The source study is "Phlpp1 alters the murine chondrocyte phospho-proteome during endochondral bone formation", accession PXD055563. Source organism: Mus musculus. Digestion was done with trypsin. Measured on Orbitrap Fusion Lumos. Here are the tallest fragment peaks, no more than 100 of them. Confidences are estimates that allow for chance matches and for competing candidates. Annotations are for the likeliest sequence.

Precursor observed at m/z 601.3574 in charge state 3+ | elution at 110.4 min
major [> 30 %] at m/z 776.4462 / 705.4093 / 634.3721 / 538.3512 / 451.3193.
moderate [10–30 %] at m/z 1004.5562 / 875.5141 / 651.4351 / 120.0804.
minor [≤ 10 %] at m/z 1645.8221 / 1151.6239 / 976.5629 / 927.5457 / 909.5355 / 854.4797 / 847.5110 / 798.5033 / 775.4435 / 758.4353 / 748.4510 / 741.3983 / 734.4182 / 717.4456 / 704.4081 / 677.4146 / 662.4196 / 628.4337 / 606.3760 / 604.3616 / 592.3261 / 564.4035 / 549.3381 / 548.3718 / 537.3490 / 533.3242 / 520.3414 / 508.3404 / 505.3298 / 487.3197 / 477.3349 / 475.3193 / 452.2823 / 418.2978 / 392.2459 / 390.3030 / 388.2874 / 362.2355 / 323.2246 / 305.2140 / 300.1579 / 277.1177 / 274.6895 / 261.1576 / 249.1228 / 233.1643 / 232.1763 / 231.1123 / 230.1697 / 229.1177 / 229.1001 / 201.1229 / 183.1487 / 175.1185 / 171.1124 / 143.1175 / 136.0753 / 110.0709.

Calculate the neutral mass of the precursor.
1801.050 Da. Working: subtract the proton mass 1.00728 from the m/z, then multiply by 3.

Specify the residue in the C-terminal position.
That is lysine (K).

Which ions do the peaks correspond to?
451.3193 [y(1) +K[TMTpro]], 538.3512 [y(2) +S], 651.4351 [y(3) +I], 798.5033 [y(4) +F], 927.5457 [y(5) +E], 392.2459 [b(1) +[TMTpro]-S], 505.3298 [b(2) +I], 634.3721 [b(3) +E], 705.4093 [b(4) +A], 776.4462 [b(5) +A], 875.5141 [b(6) +V], 1004.5562 [b(7) +E], 1151.6239 [b(8) +F], 520.3414 [y(2)-H2O], 909.5355 [y(5)-H2O], 487.3197 [b(2)-H2O], 758.4353 [b(5)-H2O], 477.3349 [a(2)], 606.3760 [a(3)], 677.4146 [a(4)], 748.4510 [a(5)], 976.5629 [a(7)], 143.1175 [internal AV-CO], 171.1124 [internal AV], 201.1229 [internal IS], 229.1177 [internal VE], 233.1643 [internal FI-CO], 249.1228 [internal EF-CO], 261.1576 [internal FI], 277.1177 [internal EF], 120.0804 [imm F], 305.2140 [whole tag]

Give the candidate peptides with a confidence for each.
[TMTpro]-SIEAAVEFISK[TMTpro] (0.99)

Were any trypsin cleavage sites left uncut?
There are none.